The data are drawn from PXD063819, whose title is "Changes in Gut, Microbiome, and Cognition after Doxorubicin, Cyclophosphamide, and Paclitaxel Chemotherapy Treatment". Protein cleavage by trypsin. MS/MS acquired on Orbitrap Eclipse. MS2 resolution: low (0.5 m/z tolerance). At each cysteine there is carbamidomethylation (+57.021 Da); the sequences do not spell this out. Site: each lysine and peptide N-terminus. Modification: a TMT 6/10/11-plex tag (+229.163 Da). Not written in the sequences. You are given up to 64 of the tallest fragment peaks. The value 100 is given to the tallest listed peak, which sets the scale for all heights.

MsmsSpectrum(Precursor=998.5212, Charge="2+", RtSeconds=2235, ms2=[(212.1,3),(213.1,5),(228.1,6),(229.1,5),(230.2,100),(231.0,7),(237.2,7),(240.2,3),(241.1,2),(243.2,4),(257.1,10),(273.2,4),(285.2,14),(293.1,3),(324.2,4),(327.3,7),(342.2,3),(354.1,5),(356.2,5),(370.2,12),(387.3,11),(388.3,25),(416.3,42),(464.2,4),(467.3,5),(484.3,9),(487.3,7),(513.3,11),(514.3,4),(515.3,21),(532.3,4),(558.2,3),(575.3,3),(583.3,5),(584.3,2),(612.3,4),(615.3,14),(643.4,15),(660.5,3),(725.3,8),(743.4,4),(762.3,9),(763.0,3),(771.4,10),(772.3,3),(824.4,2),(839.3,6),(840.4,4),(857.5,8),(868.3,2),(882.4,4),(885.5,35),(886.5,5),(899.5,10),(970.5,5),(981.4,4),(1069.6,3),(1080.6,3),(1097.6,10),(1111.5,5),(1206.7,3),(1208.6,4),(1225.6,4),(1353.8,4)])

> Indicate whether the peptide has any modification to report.
No, there is none to report.

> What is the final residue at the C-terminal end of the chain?
R, arginine.

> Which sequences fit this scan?
WVQQNIVHFGGNPDR - very high

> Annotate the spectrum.
387.3 is y3; 558.2 is y5; 615.3 is y6; 762.3 is y7; 899.5 is y8; 1111.5 is y10; 1225.6 is y11; 416.3 is b1; 515.3 is b2; 643.4 is b3; 771.4 is b4; 885.5 is b5; 1097.6 is b7; 273.2 is y2-NH3; 370.2 is y3-NH3; 484.3 is y4-NH3; 882.4 is y8-NH3; 1208.6 is y11-NH3; 1080.6 is b7-NH3; 388.3 is a1; 487.3 is a2; 743.4 is a4; 857.5 is a5; 970.5 is a6; 1069.6 is a7; 1206.7 is a8; 772.3 is b4 13C; 886.5 is b5 13C

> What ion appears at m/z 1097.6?
That's b7 at m/z 1097.6, in other words the first 7 residues (WVQQNIV), charge 1+.